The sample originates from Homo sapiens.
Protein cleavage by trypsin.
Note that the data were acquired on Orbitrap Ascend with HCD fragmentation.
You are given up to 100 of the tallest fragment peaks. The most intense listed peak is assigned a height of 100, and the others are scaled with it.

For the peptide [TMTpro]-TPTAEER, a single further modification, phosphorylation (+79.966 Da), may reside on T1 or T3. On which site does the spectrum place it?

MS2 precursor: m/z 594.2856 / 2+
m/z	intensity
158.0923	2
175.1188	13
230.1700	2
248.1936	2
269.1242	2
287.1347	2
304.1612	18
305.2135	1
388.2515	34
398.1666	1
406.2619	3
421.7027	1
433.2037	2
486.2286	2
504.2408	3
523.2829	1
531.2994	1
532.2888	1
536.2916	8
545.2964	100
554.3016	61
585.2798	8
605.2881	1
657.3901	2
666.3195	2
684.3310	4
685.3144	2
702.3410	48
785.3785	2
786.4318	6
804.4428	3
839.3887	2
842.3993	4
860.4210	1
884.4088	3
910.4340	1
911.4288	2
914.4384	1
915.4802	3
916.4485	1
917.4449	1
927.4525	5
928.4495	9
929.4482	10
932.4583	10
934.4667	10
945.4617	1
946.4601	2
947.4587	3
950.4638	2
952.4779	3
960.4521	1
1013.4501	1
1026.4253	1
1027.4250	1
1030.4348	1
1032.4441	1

[TMTpro]-T[Phospho]PTAEER, with T1 as the site. There is a fit between y5 at 605.2881 and y6 at 702.3410 and T1, and none between y5 at 605.2881 and y6 at 702.3410 and T3.

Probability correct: 0.99
Peak labels: 545.2964 = precursor-H3PO4++, 702.3410 = y6, 304.1612 = y2, 175.1188 = y1, 585.2798 = precursor-H2O++, 786.4318 = b5-H3PO4, 684.3310 = b3, 884.4088 = b5, 504.2408 = y4, 915.4802 = b6-H3PO4, 486.2286 = b1, 158.0923 = y1-NH3, 433.2037 = y3, 657.3901 = b4-H3PO4, 287.1347 = y2-NH3, 685.3144 = y6-NH3, 666.3195 = b3-H2O, 1013.4501 = b6, 305.2135 = intact tag, 605.2881 = y5